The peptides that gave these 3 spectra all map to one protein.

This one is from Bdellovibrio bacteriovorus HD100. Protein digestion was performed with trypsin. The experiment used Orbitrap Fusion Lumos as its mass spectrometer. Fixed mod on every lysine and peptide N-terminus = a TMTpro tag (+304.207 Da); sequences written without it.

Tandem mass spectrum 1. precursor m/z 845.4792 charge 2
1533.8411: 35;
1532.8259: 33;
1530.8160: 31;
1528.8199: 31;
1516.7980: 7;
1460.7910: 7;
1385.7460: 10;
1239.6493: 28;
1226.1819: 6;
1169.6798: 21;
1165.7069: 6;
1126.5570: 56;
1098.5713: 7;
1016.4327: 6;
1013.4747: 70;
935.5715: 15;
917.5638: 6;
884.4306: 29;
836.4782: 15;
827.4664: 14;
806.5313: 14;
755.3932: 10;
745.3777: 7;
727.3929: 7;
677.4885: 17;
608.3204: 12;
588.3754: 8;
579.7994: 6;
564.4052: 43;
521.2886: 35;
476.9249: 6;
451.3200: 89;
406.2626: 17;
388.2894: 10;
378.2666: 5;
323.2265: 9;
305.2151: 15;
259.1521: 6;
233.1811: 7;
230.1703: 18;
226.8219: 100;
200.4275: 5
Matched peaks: y1 +K at 451.3200 | y2 +I at 564.4052 | y3 +I at 677.4885 | y4 +E at 806.5313 | y5 +E at 935.5715 | y7 +SF at 1169.6798 | b1 +T at 406.2626 | b2 +D at 521.2886 | b3 +S at 608.3204 | b4 +F at 755.3932 | b5 +E at 884.4306 | b6 +E at 1013.4747 | b7 +I at 1126.5570 | b8 +I at 1239.6493 | y5-H2O at 917.5638 | a1 at 378.2666 | a4 at 727.3929 | a7 at 1098.5713 | p-H2O++ at 836.4782 | cleaved tag at 305.2151
Peptide call: TDSFEEIIK
Confidence: 0.99

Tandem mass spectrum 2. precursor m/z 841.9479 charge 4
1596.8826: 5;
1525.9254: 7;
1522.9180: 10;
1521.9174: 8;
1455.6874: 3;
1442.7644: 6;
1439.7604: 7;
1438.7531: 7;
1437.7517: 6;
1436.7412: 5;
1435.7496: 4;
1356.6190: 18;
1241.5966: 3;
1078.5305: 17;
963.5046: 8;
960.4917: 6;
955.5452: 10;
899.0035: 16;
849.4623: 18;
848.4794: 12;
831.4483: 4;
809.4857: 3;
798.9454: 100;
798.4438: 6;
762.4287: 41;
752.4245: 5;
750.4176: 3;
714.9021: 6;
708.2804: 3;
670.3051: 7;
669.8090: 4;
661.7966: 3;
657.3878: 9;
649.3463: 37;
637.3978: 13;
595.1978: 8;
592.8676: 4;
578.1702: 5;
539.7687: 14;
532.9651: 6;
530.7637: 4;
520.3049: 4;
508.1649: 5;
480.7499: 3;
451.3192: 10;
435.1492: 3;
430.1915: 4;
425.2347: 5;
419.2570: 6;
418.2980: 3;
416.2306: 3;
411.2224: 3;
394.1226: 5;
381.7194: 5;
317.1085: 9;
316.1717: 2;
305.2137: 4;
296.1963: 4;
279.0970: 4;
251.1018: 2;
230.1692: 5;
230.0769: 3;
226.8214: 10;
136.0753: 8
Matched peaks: y1 +K at 451.3192 | y2 +W at 637.3978 | y3 +D at 752.4245 | y4++ +K at 592.8676 | y5++ +E at 657.3878 | y6++ +D at 714.9021 | y7++ +A at 750.4176 | y8 +P at 1596.8826 | y8++ at 798.9454 | y8+++ at 532.9651 | y9++ +V at 848.4794 | y10++ +T at 899.0035 | y11++ +L at 955.5452 | b1 +N at 419.2570 | b2 +T at 520.3049 | b3 +E at 649.3463 | b4 +L at 762.4287 | b5 +S at 849.4623 | b6 +N at 963.5046 | b7 +D at 1078.5305 | b8 +Y at 1241.5966 | b9 +D at 1356.6190 | b10 +V at 1455.6874 | b5-H2O at 831.4483 | int ND at 230.0769 | int DY-CO at 251.1018 | int DY at 279.0970 | int SND at 317.1085 | int DYD at 394.1226 | int LSND at 430.1915 | int NDYD at 508.1649 | int PADEKD at 960.4917 | imm. Y at 136.0753 | cleaved tag at 305.2137
Peptide call: NTELSNDYDVLTVPADEKDWK
Confidence: 0.99

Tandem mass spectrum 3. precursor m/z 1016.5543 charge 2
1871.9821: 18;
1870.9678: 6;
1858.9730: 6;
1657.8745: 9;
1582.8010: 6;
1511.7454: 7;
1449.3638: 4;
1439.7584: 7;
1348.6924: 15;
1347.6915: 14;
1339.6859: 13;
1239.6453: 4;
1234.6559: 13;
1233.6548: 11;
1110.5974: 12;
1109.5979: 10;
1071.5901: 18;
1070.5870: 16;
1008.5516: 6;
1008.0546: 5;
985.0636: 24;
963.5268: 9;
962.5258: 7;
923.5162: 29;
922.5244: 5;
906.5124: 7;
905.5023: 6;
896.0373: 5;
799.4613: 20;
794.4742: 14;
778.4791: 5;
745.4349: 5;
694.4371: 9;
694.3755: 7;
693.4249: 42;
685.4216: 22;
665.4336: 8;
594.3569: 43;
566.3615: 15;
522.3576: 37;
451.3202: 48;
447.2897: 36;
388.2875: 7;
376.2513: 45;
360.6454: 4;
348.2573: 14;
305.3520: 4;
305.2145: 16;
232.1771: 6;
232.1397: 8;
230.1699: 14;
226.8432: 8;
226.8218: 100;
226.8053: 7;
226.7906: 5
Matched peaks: y1 +K at 451.3202 | y2 +A at 522.3576 | y3 +Y at 685.4216 | y4 +N at 799.4613 | y5 +Y at 962.5258 | y6 +F at 1109.5979 | y8 +TE at 1339.6859 | b1 +A at 376.2513 | b2 +A at 447.2897 | b3 +F at 594.3569 | b4 +V at 693.4249 | b5 +T at 794.4742 | b6 +E at 923.5162 | b7 +F at 1070.5870 | b8 +Y at 1233.6548 | b9 +N at 1347.6915 | b6-H2O at 905.5023 | a1 at 348.2573 | a3 at 566.3615 | a4 at 665.4336 | cleaved tag at 305.2145 | b6-H2O iso1 at 906.5124 | b7 iso1 at 1071.5901 | y6 iso1 at 1110.5974 | b8 iso1 at 1234.6559 | b9 iso1 at 1348.6924
Peptide call: AAFVTEFYNYAK
Confidence: 0.99

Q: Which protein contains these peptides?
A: Protein-tyrosine phosphatase 2 (Bd1204, Q6MNP0).

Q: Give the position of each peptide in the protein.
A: TDSFEEIIK (228-236), NTELSNDYDVLTVPADEKDWK (238-258), AAFVTEFYNYAK (266-277).

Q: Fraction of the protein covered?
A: They cover 42 of 293 residues (14%).